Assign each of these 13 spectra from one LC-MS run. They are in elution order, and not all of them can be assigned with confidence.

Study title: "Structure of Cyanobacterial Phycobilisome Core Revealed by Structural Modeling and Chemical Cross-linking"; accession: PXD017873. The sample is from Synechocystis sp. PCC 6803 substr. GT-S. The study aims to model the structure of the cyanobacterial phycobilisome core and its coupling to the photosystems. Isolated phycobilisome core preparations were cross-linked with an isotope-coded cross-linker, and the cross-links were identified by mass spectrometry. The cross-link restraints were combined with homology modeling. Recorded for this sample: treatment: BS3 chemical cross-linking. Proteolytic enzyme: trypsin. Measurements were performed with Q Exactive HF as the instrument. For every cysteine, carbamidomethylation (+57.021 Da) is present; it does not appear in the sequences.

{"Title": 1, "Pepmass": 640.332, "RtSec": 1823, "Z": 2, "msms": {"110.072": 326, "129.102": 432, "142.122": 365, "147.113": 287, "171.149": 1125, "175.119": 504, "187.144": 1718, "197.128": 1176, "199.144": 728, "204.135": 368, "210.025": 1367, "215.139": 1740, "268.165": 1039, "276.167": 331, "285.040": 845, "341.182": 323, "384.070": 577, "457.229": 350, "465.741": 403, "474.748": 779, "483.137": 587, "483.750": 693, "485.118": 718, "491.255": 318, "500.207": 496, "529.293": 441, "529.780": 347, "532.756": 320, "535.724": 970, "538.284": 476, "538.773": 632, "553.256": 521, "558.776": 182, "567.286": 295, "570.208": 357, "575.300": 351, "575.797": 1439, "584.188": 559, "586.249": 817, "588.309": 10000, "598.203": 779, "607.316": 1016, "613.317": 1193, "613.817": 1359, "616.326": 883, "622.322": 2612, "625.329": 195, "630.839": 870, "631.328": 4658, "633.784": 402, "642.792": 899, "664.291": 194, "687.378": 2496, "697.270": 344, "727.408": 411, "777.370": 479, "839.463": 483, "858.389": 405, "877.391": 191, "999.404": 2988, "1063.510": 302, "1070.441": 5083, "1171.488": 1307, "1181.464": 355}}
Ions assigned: no assignments
Possible sequences: not identified

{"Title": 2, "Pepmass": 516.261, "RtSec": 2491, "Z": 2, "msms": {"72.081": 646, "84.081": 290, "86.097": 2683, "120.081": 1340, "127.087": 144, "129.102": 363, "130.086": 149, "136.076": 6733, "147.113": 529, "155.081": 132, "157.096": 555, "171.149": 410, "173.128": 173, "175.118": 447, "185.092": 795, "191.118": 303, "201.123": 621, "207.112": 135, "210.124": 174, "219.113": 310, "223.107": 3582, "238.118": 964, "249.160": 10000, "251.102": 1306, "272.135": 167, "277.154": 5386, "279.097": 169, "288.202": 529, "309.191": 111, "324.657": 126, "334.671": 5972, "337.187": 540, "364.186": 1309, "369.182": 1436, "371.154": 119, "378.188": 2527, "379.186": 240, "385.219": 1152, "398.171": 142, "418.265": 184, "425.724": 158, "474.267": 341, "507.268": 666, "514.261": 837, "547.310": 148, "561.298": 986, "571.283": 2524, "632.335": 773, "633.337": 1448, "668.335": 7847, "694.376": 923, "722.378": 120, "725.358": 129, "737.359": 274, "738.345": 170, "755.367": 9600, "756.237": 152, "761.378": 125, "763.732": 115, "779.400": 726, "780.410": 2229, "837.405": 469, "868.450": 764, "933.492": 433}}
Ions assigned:
249.160	a2
755.367	y7
668.335	y6
136.076	imm(Y)
334.671	y6(2+)
277.154	b2
86.097	imm(L/I)
378.188	y7(2+)
571.283	y5
369.182	y7-18(2+)
364.186	b3
385.219	y3
514.261	y4
185.092	SP internal
868.450	y8
201.123	LS internal
157.096	SP-28 internal
175.118	y1
737.359	y7-18
173.128	LS-28 internal
738.345	y7-17
272.135	y2
425.724	y8-18(2+)
127.087	PG-28 internal
155.081	PG internal
371.154	SPGE internal
Possible sequences:
#1 YLSPGELD[-18.0106]R (0.90)
Molecular formula: C46H70N12O15

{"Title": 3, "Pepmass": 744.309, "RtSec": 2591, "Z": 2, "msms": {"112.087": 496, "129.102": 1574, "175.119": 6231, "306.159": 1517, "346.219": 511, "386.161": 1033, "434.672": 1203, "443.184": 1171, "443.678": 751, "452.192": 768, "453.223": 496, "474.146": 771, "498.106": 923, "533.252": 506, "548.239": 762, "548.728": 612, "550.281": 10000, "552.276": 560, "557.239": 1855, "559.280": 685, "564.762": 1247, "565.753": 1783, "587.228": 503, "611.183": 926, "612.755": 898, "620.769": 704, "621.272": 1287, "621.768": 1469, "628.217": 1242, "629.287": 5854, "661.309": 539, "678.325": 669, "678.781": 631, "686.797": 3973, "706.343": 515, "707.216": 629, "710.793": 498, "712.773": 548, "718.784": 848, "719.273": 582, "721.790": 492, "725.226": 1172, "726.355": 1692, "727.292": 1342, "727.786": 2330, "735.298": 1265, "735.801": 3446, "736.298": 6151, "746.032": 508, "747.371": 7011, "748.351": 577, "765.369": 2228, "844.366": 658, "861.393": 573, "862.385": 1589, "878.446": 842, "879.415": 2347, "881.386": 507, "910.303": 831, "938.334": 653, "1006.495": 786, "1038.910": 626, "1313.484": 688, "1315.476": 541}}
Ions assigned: no assignments
Possible sequences: no reliable match

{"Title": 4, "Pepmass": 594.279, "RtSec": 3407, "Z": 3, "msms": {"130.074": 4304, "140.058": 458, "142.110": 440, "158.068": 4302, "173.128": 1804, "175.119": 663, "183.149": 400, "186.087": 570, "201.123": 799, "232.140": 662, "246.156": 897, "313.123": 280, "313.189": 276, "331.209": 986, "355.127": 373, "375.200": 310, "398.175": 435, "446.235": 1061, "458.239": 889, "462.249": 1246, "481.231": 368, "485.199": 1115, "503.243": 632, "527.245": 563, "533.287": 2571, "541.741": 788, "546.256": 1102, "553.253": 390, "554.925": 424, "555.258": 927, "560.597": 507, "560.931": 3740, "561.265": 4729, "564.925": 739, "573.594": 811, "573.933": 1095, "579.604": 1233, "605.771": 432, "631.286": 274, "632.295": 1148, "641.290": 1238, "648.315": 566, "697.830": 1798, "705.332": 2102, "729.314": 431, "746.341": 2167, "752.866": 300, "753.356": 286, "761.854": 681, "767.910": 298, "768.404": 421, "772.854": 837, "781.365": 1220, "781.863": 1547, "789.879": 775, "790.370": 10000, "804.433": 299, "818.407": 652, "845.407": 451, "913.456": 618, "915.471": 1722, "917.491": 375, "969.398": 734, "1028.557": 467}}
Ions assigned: no assignments
Possible sequences: none found

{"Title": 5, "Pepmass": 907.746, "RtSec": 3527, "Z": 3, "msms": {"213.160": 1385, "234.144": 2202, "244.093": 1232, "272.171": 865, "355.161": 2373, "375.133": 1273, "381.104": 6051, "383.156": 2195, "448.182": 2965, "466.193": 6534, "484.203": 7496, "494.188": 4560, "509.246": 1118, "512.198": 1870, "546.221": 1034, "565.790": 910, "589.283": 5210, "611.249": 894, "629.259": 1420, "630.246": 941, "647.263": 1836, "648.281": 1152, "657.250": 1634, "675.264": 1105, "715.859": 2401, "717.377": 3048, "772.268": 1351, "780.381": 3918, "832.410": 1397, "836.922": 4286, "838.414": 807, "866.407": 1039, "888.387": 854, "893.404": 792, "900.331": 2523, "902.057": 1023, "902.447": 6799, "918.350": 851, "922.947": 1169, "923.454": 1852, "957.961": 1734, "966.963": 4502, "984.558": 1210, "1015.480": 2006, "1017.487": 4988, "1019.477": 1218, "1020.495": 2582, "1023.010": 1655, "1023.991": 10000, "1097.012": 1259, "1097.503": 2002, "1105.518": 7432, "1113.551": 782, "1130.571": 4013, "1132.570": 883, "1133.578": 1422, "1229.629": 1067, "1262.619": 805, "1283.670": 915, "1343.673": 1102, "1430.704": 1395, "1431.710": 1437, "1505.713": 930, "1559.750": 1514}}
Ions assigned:
1023.991	y18(2+)
484.203	a5
1105.518	y19(2+)
902.447	y16(2+)
381.104	b4-18
589.283	y5
1017.487	y9
494.188	b5-18
966.963	y17(2+)
836.922	y15(2+)
1130.571	y10
780.381	y14(2+)
717.377	y6
900.331	b8-18
715.859	y13(2+)
234.144	y2
383.156	GN[-17.0265]DL internal
1015.480	y18-17(2+)
512.198	b5
647.263	a6
957.961	y17-18(2+)
657.250	b6-18
1559.750	y14
1431.710	y13 isotope
832.410	y7
1430.704	y13
213.160	VI internal
772.268	b7-17
375.133	NEM internal
1097.012	y19-17(2+)
244.093	NE internal
509.246	y9(2+)
675.264	b6
1343.673	y12
1229.629	y11
902.057	precursor-17(3+)
565.790	y10(2+)
918.350	b8
1113.551	y10-17
Possible sequences:
#1 EGN[-17.0265]DLYNEMIESNVINADKPEESK (0.70)

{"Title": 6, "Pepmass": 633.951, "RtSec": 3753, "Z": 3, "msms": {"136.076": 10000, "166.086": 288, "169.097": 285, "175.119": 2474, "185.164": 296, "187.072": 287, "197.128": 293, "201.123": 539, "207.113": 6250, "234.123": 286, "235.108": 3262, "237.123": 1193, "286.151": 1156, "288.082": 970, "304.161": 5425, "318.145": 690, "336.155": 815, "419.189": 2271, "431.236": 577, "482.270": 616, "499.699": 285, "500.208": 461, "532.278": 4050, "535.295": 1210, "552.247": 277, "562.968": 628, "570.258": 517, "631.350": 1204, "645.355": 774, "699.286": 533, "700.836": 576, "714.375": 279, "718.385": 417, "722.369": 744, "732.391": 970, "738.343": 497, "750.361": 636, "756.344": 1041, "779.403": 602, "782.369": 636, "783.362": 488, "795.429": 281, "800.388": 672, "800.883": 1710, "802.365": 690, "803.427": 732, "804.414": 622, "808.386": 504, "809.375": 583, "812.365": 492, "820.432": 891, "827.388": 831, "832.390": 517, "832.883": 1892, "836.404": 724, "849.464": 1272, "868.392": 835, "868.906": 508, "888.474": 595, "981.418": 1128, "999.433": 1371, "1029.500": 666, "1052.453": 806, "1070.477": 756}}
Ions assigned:
136.076	imm(Y)
207.113	a2
304.161	y2
532.278	y4
235.108	b2
175.119	y1
419.189	y3
999.433	y9
286.151	y2-18
981.418	y9-18
732.391	y6
336.155	b3
1052.453	y10-18
645.355	y5
1070.477	y10
803.427	y7
318.145	b3-18
201.123	SI internal
699.286	b6-18
570.258	b5
812.365	b7-18
714.375	y6-18
552.247	b5-18
Possible sequences:
#1 YATYAM[+15.9949]LAGDASILDER and an aluminium ion in place of three protons (+23.958 Da), position not fixed by the fragments (0.90)

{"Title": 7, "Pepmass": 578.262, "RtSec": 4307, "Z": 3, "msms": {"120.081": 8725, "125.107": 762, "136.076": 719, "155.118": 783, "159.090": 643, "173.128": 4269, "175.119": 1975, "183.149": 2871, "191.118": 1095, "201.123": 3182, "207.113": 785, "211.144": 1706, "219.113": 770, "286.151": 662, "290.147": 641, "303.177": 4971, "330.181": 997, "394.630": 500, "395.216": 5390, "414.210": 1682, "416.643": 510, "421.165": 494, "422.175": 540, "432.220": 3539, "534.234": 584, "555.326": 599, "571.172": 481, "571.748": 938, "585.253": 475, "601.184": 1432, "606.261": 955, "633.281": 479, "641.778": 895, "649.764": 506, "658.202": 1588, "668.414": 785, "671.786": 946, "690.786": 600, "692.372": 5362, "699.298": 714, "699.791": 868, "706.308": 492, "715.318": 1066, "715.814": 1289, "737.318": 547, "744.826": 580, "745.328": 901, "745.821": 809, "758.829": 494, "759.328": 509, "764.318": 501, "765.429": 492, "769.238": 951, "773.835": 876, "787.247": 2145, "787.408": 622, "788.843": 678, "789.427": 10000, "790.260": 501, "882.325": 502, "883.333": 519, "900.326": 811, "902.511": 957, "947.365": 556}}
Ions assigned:
789.427	y6
120.081	imm(F)
395.216	y6(2+)
692.372	y5
303.177	y2
173.128	a2
432.220	y3
201.123	b2
183.149	LP-28 internal
175.119	y1
211.144	LP internal
414.210	y3-18
601.184	b5
191.118	FA-28 internal
330.181	b3-18
902.511	y7
219.113	FA internal
286.151	y2-17
290.147	y4(2+)
Possible sequences:
#1 LSFAETELPLFEQR and an iron(III) ion in place of three protons (+52.911 Da), position not fixed by the fragments (0.90)

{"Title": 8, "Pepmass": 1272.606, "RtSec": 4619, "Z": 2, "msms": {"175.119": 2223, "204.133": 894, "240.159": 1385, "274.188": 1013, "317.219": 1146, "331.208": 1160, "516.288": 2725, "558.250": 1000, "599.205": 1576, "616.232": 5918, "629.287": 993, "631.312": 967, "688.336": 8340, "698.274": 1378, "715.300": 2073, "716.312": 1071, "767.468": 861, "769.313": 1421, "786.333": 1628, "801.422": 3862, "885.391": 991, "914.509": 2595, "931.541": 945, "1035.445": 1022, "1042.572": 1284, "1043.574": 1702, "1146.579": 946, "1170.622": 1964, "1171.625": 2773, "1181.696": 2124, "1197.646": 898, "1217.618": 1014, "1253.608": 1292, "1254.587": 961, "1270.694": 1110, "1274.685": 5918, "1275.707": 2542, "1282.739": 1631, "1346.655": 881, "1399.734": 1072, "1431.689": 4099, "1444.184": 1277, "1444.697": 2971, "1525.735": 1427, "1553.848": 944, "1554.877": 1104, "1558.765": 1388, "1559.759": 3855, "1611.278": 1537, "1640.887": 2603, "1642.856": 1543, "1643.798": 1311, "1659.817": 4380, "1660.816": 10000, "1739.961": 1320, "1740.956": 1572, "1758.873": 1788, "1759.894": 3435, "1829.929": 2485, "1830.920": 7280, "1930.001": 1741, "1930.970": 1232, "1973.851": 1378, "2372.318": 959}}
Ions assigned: no assignments
Possible sequences: unidentified

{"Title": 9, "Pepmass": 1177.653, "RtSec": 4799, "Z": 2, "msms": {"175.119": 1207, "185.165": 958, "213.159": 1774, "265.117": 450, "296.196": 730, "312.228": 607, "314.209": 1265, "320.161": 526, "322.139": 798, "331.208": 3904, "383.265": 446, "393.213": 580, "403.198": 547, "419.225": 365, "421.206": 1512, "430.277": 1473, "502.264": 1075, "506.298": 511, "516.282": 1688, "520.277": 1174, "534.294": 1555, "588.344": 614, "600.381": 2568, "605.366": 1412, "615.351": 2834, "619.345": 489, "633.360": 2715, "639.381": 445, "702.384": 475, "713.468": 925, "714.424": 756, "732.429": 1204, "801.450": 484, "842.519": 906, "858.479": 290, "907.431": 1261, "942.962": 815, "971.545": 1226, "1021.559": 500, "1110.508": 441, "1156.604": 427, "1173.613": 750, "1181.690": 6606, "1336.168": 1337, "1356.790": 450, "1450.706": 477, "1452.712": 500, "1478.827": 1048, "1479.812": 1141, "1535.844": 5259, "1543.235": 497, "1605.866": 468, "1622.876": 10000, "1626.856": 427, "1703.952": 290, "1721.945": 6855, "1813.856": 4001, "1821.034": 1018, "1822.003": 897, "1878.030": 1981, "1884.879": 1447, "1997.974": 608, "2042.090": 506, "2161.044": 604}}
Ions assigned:
1622.876	y16
1721.945	y17
1181.690	y11
1535.844	y15
331.208	y3
615.351	b6-18
633.360	b6
600.381	y6
1878.030	y19
213.159	b2
516.282	b5-18
534.294	b5
421.206	VTYG internal
430.277	y4
605.366	a6
314.209	b3
971.545	y9
175.119	y1
732.429	b7
1478.827	y14
185.165	a2
713.468	y7
842.519	y8
322.139	TYG internal
714.424	b7-18
1173.613	b12
296.196	b3-18
320.161	YGV internal
506.298	a5
801.450	b8-18
1605.866	y16-17
265.117	TY internal
383.265	IGLV internal
858.479	b9-18
1703.952	y17-18
Possible sequences:
#1 LVTYGVVSGD[-18.0106]VTPIEEIGLVGVR (0.65)
#2 LVTYGVVSGDVT[-18.0106]PIEEIGLVGVR (0.20)

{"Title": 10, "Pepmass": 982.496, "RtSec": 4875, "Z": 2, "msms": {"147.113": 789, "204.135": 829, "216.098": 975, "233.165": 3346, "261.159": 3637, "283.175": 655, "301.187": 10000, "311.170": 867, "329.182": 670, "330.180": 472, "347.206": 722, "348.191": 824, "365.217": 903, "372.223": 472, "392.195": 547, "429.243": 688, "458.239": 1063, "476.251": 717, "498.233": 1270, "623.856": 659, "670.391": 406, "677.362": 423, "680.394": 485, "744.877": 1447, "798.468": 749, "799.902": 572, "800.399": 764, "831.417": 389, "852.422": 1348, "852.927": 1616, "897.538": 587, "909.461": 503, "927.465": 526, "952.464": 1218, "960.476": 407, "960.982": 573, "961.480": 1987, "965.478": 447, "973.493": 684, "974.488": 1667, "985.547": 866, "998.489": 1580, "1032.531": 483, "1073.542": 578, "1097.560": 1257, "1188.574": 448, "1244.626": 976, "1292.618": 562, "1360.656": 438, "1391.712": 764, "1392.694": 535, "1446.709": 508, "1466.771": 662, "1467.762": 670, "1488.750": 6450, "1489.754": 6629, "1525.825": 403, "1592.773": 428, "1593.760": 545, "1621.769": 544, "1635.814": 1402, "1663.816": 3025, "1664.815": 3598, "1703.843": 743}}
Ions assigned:
301.187	y3
1489.754	y14 isotope
1488.750	y14
261.159	b2
1664.815	b15 isotope
233.165	a2
1663.816	b15
852.927	y16(2+) isotope
998.489	y10
744.877	y14(2+)
1635.814	a15
852.422	y16(2+)
1097.560	y11
458.239	b4-18
1244.626	y12
216.098	SQ internal
311.170	LSQ-18 internal
204.135	y2
348.191	b3
147.113	y1
800.399	y15-17(2+)
1391.712	y13
1703.843	y16
476.251	b4
429.243	y5
973.493	precursor-18(2+)
329.182	LSQ internal
283.175	y3-18
799.902	y15-18(2+)
392.195	PFF internal
927.465	y9
372.223	y4
330.180	b3-18
1188.574	b10
1592.773	b14
677.362	y7
Possible sequences:
#1 FLSQPFFVAEVFTGAPGK and a sodium ion in place of a proton (+21.982 Da), position not fixed by the fragments (0.90)

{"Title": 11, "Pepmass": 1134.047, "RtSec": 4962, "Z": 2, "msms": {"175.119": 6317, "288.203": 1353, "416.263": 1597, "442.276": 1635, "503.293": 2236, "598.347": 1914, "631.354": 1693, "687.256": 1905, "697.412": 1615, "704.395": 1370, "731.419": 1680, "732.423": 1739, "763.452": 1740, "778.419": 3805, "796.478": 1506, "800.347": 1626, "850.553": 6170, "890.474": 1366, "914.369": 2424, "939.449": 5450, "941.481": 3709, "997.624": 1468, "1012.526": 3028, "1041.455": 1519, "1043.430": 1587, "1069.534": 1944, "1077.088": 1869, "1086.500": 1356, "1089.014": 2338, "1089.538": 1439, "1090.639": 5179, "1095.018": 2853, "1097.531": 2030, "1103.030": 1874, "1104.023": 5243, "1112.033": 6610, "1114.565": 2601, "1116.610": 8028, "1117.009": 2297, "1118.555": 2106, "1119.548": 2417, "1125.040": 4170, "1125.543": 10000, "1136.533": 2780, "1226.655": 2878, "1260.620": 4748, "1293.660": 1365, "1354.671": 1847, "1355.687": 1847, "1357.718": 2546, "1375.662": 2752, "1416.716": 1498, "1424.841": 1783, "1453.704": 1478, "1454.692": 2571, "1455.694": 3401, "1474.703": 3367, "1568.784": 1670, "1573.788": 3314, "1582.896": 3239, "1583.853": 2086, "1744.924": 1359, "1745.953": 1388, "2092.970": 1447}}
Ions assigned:
1125.543	precursor-17(2+)
175.119	y1
1125.040	precursor-18(2+)
778.419	y7
941.481	y8
1012.526	y9
1226.655	y11
1136.533	b10-18
503.293	y5
1355.687	y12
631.354	y6
416.263	y4
1041.455	b9
2092.970	b19
288.203	y2
Possible sequences:
#1 FLEGSELNELTAYFQSGALR + a sodium ion in place of a proton (+21.982 Da) (site open) (0.90)

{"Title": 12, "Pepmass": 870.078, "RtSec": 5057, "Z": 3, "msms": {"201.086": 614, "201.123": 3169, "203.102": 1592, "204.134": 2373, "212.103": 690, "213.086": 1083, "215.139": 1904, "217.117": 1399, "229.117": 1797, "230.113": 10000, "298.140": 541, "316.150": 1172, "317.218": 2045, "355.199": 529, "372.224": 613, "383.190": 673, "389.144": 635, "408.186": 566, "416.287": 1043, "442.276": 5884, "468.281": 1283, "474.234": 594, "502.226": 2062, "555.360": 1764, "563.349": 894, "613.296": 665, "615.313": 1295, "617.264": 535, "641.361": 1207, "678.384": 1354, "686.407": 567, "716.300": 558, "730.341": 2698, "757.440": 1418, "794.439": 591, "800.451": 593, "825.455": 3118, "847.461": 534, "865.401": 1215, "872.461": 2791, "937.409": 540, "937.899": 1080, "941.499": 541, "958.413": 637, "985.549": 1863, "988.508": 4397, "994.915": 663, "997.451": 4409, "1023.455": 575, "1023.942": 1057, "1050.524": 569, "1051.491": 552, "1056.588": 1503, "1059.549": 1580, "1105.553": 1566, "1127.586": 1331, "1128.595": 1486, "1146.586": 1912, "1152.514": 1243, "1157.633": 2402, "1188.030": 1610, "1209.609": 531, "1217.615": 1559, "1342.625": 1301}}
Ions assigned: no assignments
Possible sequences: no peptide assigned

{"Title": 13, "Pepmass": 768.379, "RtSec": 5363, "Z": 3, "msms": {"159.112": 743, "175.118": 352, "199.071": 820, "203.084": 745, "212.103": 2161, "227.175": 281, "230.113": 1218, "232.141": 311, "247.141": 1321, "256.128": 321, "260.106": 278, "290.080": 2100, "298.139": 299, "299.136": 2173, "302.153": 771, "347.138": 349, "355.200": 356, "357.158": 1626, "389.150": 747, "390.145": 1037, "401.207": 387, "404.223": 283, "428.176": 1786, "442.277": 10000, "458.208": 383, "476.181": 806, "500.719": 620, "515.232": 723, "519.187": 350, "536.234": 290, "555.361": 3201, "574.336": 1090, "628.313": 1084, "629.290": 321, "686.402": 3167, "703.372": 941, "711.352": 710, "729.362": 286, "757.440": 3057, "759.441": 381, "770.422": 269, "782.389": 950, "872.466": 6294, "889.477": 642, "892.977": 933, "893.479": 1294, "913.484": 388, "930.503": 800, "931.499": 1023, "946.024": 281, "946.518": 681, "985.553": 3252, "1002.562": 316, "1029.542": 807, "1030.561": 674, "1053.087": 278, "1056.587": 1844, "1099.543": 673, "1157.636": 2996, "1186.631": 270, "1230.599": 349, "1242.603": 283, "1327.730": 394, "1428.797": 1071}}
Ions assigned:
442.277	y4
872.466	y8
985.553	y9
555.361	y5
686.402	y6
757.440	y7
1157.636	y11
212.103	b2-18
290.080	CE internal
1056.587	y10
357.158	PMQ internal
893.479	y17(2+) isotope
230.113	b2
628.313	PMQTGI internal
1428.797	y14
390.145	b3
892.977	y17(2+)
389.150	VCE internal
203.084	AM internal
515.232	PMQTG internal
1327.730	y13
401.207	TAID internal
458.208	PMQT internal
175.118	y1
519.187	b4
232.141	y2
260.106	VC internal
770.422	y15-17(2+)
Possible sequences:
#1 [+43.0058]-SVCEPMQTGITAIDAMIPIGR (0.85)
Molecular formula: C96H163N27O32S3